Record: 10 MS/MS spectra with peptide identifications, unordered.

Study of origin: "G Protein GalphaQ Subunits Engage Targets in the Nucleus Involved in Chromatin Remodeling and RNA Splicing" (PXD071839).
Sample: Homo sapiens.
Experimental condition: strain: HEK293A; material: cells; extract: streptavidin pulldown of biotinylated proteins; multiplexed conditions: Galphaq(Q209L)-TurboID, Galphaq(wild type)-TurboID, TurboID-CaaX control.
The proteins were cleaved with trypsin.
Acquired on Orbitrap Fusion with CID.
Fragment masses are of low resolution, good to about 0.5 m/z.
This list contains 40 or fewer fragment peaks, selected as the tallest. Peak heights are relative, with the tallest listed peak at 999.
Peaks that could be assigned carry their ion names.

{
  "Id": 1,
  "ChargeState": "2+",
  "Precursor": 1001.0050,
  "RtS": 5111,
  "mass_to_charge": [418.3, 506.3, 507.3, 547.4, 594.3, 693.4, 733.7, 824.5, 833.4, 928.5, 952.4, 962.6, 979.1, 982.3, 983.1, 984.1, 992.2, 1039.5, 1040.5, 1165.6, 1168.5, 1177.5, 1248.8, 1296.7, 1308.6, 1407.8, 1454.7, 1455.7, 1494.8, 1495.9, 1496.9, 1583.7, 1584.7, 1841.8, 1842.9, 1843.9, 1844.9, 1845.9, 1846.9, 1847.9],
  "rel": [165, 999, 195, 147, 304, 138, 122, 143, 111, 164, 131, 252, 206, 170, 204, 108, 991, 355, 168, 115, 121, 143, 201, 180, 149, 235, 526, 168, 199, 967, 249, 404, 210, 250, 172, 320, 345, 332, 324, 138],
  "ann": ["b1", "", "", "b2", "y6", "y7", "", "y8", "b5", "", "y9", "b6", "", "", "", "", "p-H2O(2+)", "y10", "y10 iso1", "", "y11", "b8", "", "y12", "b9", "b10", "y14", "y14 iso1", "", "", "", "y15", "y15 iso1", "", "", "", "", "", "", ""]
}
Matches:
#1 [+304.2071]-IEGTQESQMVGSSSTR (99%)
Elemental formula: C74[13C]7H138N22[15N]2O32S | Theoretical neutral mass: 1999.9805 Da | Precursor mass error: +7.5 ppm | Species: Homo sapiens | Observed mass: 1999.995 Da | Order not fixed by the main ion series: G3-T4, G11-R16

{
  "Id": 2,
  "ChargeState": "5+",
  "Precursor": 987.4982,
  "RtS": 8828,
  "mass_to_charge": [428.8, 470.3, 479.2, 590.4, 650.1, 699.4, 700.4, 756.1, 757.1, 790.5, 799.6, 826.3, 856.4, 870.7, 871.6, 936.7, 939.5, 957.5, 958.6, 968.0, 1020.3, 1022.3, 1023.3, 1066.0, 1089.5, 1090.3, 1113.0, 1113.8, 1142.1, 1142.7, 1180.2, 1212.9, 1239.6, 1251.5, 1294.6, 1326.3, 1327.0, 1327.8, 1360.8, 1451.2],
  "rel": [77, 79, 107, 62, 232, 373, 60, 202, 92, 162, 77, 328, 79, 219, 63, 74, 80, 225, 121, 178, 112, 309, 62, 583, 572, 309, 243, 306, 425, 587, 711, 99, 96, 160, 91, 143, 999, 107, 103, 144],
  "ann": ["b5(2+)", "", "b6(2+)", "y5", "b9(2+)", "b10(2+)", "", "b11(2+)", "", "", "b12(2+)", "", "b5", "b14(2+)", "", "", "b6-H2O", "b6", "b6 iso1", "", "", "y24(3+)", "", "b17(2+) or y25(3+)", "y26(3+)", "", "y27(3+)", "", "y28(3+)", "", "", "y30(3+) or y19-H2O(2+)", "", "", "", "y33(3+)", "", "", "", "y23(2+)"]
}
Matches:
#1 [+304.2071]-HGEEVTPEDVLSAAMYPDVFAHFK[+304.2071]DFTATFGPLDSLNTR (90%)
Elemental formula: C211[13C]14H336N50[15N]4O68S | Theoretical neutral mass: 4932.4566 Da | Precursor mass error: -0.4 ppm | Species: Homo sapiens | Observed mass: 4932.455 Da | Order not fixed by the main ion series: H1-V5, P7-D9, P17-D34, S35-R39

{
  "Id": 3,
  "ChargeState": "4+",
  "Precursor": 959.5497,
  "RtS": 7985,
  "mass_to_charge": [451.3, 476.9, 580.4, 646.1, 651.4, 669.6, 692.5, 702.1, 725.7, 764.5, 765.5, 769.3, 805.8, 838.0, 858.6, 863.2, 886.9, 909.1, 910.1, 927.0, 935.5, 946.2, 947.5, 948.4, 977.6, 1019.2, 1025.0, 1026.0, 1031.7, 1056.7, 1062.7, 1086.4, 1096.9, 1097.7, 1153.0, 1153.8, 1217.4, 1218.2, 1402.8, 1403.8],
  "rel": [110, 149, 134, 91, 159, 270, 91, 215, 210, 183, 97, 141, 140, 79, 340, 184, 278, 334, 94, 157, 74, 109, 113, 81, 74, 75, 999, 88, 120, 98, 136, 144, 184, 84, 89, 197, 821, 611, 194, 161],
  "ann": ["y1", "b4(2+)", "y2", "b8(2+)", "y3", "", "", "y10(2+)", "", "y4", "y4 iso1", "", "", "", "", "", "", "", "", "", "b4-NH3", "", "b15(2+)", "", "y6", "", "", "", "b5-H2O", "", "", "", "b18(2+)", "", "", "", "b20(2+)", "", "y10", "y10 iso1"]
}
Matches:
#1 [+304.2071]-GTGK[+304.2071]PGALSGSADGQLSVLQPNTINVLAEK[+304.2071] (90%)
Elemental formula: C149[13C]21H287N39[15N]6O53 | Theoretical neutral mass: 3834.1673 Da | Precursor mass error: +0.6 ppm | Species: Homo sapiens | Observed mass: 3834.170 Da | Order not fixed by the main ion series: G1-K4, P5-L8, S9-Q15, L16-V18, L19-Q20, P21-I24, N25-V26

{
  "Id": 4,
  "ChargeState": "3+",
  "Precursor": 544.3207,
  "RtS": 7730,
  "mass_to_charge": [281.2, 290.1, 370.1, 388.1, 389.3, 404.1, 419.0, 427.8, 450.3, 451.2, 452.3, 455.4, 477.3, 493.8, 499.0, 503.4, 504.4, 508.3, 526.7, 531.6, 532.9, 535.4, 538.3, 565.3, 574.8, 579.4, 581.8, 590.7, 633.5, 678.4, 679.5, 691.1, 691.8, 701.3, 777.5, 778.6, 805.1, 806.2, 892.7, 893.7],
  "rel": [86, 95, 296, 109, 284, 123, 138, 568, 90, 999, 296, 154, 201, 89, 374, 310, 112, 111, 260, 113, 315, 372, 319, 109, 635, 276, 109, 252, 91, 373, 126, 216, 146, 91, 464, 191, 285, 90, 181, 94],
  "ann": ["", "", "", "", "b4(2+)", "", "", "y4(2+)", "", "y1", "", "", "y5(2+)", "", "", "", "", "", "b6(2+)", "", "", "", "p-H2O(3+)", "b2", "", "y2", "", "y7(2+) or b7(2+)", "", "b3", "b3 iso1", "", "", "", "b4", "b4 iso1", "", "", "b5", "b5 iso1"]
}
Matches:
#1 [+304.2071]-FLLVDC[+57.0215]QK[+304.2071] (99%)
Elemental formula: C62[13C]14H125N13[15N]4O19S | Theoretical neutral mass: 1629.9409 Da | Precursor mass error: -0.4 ppm | Species: Homo sapiens | Observed mass: 1629.940 Da | Order not fixed by the main ion series: F1-L2

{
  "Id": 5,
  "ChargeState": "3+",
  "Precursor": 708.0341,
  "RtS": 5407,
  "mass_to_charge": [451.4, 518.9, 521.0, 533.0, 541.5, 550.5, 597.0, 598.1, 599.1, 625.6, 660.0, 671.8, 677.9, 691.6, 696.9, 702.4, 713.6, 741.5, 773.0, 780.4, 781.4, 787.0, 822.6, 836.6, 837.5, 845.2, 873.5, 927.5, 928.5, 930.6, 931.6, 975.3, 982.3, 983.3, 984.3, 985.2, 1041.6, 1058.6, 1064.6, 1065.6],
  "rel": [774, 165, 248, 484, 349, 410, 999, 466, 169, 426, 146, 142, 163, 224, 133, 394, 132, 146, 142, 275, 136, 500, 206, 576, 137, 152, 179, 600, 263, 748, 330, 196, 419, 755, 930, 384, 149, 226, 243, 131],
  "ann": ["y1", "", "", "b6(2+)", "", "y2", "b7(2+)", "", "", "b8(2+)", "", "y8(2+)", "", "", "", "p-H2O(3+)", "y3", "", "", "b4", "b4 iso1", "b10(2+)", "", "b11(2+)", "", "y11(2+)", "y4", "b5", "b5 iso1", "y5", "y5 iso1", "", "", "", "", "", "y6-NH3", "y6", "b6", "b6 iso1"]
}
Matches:
#1 [+304.2071]-ESC[+57.0215]VFHQGC[+57.0215]YVK[+304.2071] (99%)
Elemental formula: C81[13C]14H146N20[15N]4O26S2 | Theoretical neutral mass: 2121.0633 Da | Precursor mass error: +8.1 ppm | Species: Homo sapiens | Observed mass: 2121.080 Da | Order not fixed by the main ion series: S2-V4

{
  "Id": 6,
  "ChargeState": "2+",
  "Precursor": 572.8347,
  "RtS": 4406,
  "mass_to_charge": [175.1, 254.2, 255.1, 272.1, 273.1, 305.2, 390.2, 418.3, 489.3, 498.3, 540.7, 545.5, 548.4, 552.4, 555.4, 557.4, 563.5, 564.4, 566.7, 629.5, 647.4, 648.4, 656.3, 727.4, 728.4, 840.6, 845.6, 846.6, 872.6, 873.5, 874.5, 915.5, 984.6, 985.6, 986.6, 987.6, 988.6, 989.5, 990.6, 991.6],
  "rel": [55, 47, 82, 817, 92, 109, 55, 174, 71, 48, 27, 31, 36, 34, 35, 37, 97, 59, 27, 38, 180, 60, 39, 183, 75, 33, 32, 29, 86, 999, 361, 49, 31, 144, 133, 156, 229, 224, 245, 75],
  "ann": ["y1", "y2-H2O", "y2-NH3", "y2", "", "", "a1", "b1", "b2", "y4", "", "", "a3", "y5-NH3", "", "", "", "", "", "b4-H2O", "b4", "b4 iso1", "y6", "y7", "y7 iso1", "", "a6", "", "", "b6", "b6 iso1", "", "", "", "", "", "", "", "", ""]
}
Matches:
#1 [+304.2071]-IASAPEPR (98%)
Elemental formula: C44[13C]7H86N12[15N]2O15 | Theoretical neutral mass: 1143.6573 Da | Precursor mass error: -2.1 ppm | Species: Homo sapiens | Observed mass: 1143.655 Da | Order not fixed by the main ion series: S3-A4, P5-E6

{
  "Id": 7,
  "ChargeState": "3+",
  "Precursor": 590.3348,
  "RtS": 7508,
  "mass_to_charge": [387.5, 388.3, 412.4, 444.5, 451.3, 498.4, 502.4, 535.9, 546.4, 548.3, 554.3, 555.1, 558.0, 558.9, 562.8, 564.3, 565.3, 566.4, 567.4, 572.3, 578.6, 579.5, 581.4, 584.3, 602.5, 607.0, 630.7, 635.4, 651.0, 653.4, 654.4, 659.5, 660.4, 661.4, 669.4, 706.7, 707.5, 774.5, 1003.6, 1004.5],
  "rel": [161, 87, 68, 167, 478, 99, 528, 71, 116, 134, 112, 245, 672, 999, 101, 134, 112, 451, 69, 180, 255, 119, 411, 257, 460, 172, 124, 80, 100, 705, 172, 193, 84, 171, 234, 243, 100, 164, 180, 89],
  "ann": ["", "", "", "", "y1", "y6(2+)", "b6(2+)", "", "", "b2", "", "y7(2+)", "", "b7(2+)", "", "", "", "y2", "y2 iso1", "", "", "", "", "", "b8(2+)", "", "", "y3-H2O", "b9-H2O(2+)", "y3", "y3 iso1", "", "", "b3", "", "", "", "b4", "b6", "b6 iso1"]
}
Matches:
#1 [+304.2071]-ENIINDLSDK[+304.2071] (99%)
Elemental formula: C64[13C]14H131N15[15N]4O26 | Theoretical neutral mass: 1767.9864 Da | Precursor mass error: -2.1 ppm | Species: Homo sapiens | Observed mass: 1767.983 Da | Order not fixed by the main ion series: E1-N2, N5-D6

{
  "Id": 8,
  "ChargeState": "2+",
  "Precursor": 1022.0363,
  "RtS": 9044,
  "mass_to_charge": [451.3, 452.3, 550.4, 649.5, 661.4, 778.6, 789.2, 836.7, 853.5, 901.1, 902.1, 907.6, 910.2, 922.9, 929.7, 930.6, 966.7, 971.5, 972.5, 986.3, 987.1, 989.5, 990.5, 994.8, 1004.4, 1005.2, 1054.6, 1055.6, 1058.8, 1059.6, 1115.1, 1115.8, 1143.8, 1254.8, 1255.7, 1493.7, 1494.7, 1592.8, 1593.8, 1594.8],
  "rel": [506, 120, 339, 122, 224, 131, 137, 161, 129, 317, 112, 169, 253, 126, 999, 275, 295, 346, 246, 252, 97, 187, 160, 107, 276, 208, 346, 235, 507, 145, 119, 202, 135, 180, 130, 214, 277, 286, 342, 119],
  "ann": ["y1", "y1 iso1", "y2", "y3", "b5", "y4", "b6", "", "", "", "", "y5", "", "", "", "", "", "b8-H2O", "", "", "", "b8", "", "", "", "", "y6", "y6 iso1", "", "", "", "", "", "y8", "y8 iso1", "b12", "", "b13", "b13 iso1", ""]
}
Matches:
#1 [+42.0106]-M[+15.9949]ETQLQSIFEEVVK[+304.2071] (99%)
Elemental formula: C84[13C]7H148N18[15N]2O30S | Theoretical neutral mass: 2042.0566 Da | Precursor mass error: +0.7 ppm | Species: Homo sapiens | Observed mass: 2042.058 Da | Order not fixed by the main ion series: M1-L5, S7-I8

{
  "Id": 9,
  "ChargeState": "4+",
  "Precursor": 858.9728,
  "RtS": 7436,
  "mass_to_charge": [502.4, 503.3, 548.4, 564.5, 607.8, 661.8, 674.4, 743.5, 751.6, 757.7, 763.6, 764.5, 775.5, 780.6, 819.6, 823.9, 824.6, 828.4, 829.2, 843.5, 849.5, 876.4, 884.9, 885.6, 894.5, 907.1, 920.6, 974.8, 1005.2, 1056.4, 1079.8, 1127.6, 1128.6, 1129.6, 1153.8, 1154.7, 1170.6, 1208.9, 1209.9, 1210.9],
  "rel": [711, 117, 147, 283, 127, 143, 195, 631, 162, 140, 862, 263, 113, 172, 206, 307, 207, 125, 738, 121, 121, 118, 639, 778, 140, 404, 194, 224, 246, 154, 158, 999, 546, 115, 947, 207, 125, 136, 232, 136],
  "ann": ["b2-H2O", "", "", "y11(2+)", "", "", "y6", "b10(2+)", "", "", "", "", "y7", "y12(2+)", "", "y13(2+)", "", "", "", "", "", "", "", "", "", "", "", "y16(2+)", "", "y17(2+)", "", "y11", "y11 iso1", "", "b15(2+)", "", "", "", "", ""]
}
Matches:
#1 [+304.2071]-QSMISTQNQYSTLSK[+304.2071]PAALTGTLEVR (90%)
Elemental formula: C136[13C]14H252N36[15N]4O48S | Theoretical neutral mass: 3431.8579 Da | Precursor mass error: +1.2 ppm | Species: Homo sapiens | Observed mass: 3431.862 Da | Order not fixed by the main ion series: Q1-Q9, S11-L13, P16-L19, G21-R26

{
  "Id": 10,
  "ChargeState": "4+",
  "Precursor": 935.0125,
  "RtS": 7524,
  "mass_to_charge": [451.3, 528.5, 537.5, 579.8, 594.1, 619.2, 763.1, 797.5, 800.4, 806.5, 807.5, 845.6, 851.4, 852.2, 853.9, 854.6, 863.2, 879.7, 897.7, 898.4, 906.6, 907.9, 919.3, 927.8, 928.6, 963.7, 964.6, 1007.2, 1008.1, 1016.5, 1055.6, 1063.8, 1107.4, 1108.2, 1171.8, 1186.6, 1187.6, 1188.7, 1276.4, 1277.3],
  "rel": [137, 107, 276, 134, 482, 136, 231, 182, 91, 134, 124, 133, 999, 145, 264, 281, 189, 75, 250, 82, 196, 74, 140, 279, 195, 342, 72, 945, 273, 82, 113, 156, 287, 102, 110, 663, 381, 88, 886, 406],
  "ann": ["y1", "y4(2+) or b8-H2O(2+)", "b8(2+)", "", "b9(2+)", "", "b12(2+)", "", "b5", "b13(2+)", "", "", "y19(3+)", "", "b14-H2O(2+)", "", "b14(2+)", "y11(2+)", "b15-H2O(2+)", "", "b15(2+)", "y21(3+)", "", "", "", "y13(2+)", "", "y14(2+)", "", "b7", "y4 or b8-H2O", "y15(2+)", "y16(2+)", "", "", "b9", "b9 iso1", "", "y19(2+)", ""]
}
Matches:
#1 [+304.2071]-THSGLTDGIPLQSISAPGSGIWSDGK[+304.2071]DK[+304.2071] (99%)
Elemental formula: C146[13C]21H269N37[15N]6O52 | Theoretical neutral mass: 3736.0253 Da | Precursor mass error: -1.2 ppm | Species: Homo sapiens | Observed mass: 3736.021 Da | Order not fixed by the main ion series: T1-L5, T6-D7, P10-Q12, A16-P17, G18-D27